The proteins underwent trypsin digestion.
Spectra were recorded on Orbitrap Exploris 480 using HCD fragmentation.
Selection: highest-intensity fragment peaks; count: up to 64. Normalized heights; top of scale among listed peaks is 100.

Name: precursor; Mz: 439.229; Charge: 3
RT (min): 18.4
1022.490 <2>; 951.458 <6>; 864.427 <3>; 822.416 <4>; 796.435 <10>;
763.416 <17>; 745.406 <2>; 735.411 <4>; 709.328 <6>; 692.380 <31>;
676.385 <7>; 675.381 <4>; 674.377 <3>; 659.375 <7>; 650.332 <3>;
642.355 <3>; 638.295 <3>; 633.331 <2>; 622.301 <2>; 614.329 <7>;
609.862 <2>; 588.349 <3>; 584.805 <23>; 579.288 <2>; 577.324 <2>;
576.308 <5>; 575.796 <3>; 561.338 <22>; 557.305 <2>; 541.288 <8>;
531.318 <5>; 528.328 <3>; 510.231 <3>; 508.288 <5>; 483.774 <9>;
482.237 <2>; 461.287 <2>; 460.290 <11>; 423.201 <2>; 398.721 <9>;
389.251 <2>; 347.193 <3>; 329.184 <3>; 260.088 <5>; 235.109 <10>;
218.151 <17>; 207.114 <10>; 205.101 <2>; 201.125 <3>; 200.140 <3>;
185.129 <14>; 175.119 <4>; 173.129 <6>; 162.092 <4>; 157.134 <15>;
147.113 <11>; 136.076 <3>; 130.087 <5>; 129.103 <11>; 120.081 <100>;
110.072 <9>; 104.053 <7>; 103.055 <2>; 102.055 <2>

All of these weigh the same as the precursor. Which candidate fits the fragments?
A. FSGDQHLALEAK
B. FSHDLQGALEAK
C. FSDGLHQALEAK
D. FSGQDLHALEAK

C: FSDGLHQALEAK.

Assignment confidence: high, 99%
Marked peaks:
- y1, 147.113
- y2, 218.151
- y3, 347.193
- y5, 531.318
- y6, 659.375
- y7, 796.435
- y7²⁺, 398.721
- y9²⁺, 483.774
- y10²⁺, 541.288
- y11²⁺, 584.805
- b2, 235.109
- y1-H2O, 129.103
- y1-NH3, 130.087
- y2-H2O, 200.140
- y2-NH3, 201.125
- y3-H2O, 329.184
- y6-NH3, 642.355
- y11-H2O²⁺, 575.796
- a2, 207.114
- SDG internal, 260.088
- DGLH internal, 423.201
- immonium E, 102.055
- immonium H, 110.072
- immonium F, 120.081
Probably co-isolated: LAMTATIR (2+, m/z 438.75): y1 175.119, b2 185.129, y3 389.251, y4 460.290, y5 561.338, y6 692.380, y7 763.416